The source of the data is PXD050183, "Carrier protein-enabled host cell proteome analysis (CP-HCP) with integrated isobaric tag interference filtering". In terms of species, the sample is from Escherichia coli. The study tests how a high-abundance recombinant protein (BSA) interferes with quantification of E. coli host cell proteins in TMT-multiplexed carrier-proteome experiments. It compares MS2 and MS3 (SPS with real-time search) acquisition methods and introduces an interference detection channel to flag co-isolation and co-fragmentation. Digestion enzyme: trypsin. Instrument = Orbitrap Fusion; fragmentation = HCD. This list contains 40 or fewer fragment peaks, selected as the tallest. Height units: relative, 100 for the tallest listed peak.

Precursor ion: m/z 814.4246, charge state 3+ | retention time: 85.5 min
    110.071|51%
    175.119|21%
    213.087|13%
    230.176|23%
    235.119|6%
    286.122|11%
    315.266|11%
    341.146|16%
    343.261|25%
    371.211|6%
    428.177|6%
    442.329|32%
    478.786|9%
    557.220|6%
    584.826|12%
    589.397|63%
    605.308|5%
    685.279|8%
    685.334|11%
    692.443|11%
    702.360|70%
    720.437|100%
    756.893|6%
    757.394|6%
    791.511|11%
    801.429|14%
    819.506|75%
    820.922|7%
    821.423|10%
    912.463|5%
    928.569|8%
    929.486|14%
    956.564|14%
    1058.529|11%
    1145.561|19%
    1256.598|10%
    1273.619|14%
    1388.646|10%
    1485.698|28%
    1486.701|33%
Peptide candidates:
- [TMT6plex]-IVFMVHPDQSEQVPGMIER (almost certain)
Modified residues: a TMT 6/10/11-plex tag on the N-terminus
Chemical formula: C105[13C]4H174N27[15N]O31S2
Precursor error: +3.0 ppm
Share of listed intensity explained: 96%
Backbone bonds with an ion: 15 of 18
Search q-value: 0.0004
From protein: Small ribosomal subunit protein bS6 (rpsF, P0A4D1)
Position in protein: 6-24
Measured neutral mass: 2440.252 Da
Cleavage: one end was not made by the enzyme
Order not fixed by the main ion series: G15-E18
Fragment matches: y1 (175.119), y5 (605.308), y6 (702.360), y7 (801.429), y8 (929.486), y9 (1058.529), y10 (1145.561), y11 (1273.619), y12 (1388.646), y13 (1485.698), b1 (343.261), b2 (442.329), b3 (589.397), b4 (720.437), b5 (819.506), b6 (956.564), b6(2+) (478.786), b8(2+) (584.826), b11(2+) (756.893), b12(2+) (820.922), y6-NH3 (685.334), y8-NH3 (912.463), y11-NH3 (1256.598), a1 (315.266), a4 (692.443), a5 (791.511), a6 (928.569), internal-PD (213.087), internal-HP (235.119), internal-PGM (286.122), internal-PDQ (341.146), internal-PDQS (428.177), internal-PDQSE (557.220), internal-PDQSEQ (685.279), immonium H (110.071), b11(2+) isotope (757.394), b12(2+) isotope (821.423), y13 isotope (1486.701)